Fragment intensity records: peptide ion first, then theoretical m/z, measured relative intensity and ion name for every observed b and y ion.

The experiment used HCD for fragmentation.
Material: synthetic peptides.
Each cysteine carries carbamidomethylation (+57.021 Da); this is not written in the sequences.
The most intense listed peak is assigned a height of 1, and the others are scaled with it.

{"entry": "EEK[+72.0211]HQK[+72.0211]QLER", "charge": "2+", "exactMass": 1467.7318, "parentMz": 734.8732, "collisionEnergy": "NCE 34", "mz_array": [1294.627,1210.654,1165.585,1052.501,1010.538,924.442,873.479,745.420,724.326,670.352,605.831,596.267,545.304,526.754,505.773,459.209,437.243,417.246,304.162,259.092,175.119], "intensity_array": [0.05,0.12,0.04,0.07,0.84,0.09,1.00,0.67,0.12,0.08,0.52,0.13,0.29,0.01,0.61,0.20,0.02,0.17,0.17,0.03,0.38], "annotation": ["b9","y8","b8","b7","y7","b6","y6","y5","b5","y9++","y8++","b4","y4","b7++","y7++","b3","y6++","y3","y2","b2","y1"]}

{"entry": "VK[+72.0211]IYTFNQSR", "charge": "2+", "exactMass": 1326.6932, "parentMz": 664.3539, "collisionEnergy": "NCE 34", "mz_array": [1228.632,1028.516,915.432,752.369,651.321,614.820,576.339,504.252,413.276,390.210,300.192,262.151,175.119], "intensity_array": [0.04,1.00,0.86,0.30,0.13,0.01,0.01,0.06,0.10,0.02,0.68,0.04,0.06], "annotation": ["y9","y8","y7","y6","y5","y9++","b4","y4","b3","y3","b2","y2","y1"]}

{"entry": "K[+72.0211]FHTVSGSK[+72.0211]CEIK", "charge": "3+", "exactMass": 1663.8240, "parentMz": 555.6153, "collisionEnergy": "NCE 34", "mz_array": [1116.568,916.452,893.440,829.420,772.399,685.367,586.298,558.788,485.251,447.223,415.214,389.239,386.703,348.192,343.187,293.653,260.197,243.129,147.113], "intensity_array": [0.08,0.24,0.52,0.16,0.18,0.34,0.87,0.03,1.00,0.16,0.05,0.18,0.15,0.12,0.06,0.30,0.55,0.08,0.77], "annotation": ["b9","b8","y7","b7","b6","b5","b4","b9++","b3","y7++","b7++","y3","b6++","b2","b5++","b4++","y2","b3++","y1"]}

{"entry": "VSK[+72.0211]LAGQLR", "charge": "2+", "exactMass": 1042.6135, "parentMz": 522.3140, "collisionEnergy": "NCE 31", "mz_array": [944.552,869.509,857.520,657.404,571.345,544.320,473.283,429.264,416.262,387.224,288.203,187.108,175.119], "intensity_array": [0.16,0.02,0.26,1.00,0.03,0.89,0.41,0.12,0.05,0.22,0.13,0.19,0.55], "annotation": ["y8","b8","y7","y6","b5","y5","y4","y7++","y3","b3","y2","b2","y1"]}

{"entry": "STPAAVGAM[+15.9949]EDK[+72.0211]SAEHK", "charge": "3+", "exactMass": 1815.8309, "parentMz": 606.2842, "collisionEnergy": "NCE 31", "mz_array": [1460.669,1389.631,1333.594,1290.563,1233.542,1162.505,1046.446,1015.469,886.427,814.883,771.400,766.357,730.838,695.319,655.341,645.785,617.274,581.756,571.283,508.238,484.251,443.717,413.214,386.203,357.177,286.145,286.140,284.172,207.111,189.087,147.113], "intensity_array": [0.03,0.04,0.02,0.26,0.09,0.16,0.01,0.43,0.48,0.50,0.14,0.60,0.67,0.30,0.03,0.84,0.07,0.10,0.82,0.09,0.15,0.09,0.12,0.15,0.07,0.20,0.20,0.38,0.01,0.47,1.00], "annotation": ["y13","y12","b13","y11","y10","y9","b11","y8","y7","y15++","y6","y14++","y13++","y12++","b8","y11++","y10++","y9++","y5","y8++","y4","y7++","y3","y6++","b4","y5++","b3","y2","y3++","b2","y1"]}

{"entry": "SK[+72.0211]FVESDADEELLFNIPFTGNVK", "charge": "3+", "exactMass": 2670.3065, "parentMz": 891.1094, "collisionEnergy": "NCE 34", "mz_array": [1422.627,1309.543,1249.694,1180.500,1156.552,1136.610,1051.458,989.541,936.431,875.499,865.394,762.414,665.362,663.335,655.275,590.754,534.292,518.293,435.224,433.201,417.246,381.711,360.224,288.155,246.181,209.126,147.113], "intensity_array": [0.03,0.15,0.10,0.06,0.12,0.21,0.10,0.15,0.06,0.15,0.06,1.00,0.07,0.08,0.03,0.03,0.12,0.16,0.28,0.03,0.10,0.03,0.04,0.27,0.10,0.01,0.28], "annotation": ["b12","b11","y11","b10","b20++","y10","b9","y9","b8","y8","b7","y7","y6","b5","b11++","b10++","b4","y5","b3","b7++","y4","y7++","y3","b2","y2","y4++","y1"]}

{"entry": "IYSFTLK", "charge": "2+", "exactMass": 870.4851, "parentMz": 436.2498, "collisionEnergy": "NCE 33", "mz_array": [758.408,595.345,508.313,361.245,277.155,260.197,147.113], "intensity_array": [0.89,1.00,0.17,0.52,0.09,0.48,0.49], "annotation": ["y6","y5","y4","y3","b2","y2","y1"]}

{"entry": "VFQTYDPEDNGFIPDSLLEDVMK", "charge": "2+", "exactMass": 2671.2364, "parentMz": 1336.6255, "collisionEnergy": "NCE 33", "mz_array": [1918.910,1692.815,1577.788,1406.724,1259.655,1146.571,1049.518,934.491,754.341,734.375,621.291,492.249,476.250,375.203,278.153,247.144,147.113], "intensity_array": [0.13,0.07,0.08,0.05,0.12,1.00,0.04,0.18,0.05,0.12,0.19,0.09,0.04,0.16,0.08,0.14,0.05], "annotation": ["y17","y15","y14","y12","y11","y10","y9","y8","b6","y6","y5","y4","b4","b3","y2","b2","y1"]}